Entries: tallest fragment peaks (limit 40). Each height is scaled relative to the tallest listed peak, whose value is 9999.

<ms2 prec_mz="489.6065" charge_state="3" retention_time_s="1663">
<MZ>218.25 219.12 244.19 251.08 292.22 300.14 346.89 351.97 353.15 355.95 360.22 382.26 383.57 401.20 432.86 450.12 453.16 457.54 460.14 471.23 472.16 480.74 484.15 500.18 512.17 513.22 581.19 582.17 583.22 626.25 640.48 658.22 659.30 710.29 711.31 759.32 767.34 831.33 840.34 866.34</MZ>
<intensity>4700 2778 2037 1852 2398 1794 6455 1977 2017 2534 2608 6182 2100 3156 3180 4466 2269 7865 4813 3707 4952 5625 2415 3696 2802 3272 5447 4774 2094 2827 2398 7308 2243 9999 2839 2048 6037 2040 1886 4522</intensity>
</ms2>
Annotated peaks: 710.29 y5; 658.22 b6; 581.19 y4; 866.34 y7; 450.12 y3; 500.18 b4; 401.20 b3; 711.31 y5 M+1; 626.25 y11-NH3²⁺ or y11-H2O²⁺; 484.15 y8²⁺; 659.30 b6 M+1; 251.08 b4²⁺; 300.14 b2
Top hit: K(+70.04)TTVTGVEMFRK
Estimated confidence: 90%
PTMs: butyrylation on K1
Molecular formula: C65H111N17O19S
Theoretical neutral mass: 1465.7963 Da
Intensity explained: 35%
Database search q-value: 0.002
Protein: Elongation factor Tu (tuf, P33166)
Residues the ladder does not order: K1-T2, F10-K12

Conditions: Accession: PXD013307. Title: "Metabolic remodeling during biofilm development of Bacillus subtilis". This one is from Bacillus subtilis subsp. subtilis NCIB 3610 = ATCC 6051 = DSM 10. Sample details: strain: NCIB 3610; material: pellicle biofilm cells; time: 28 h. Digest: trypsin. Precursors were fragmented using HCD. Fragments were measured at unit resolution, so match them within 0.5 m/z.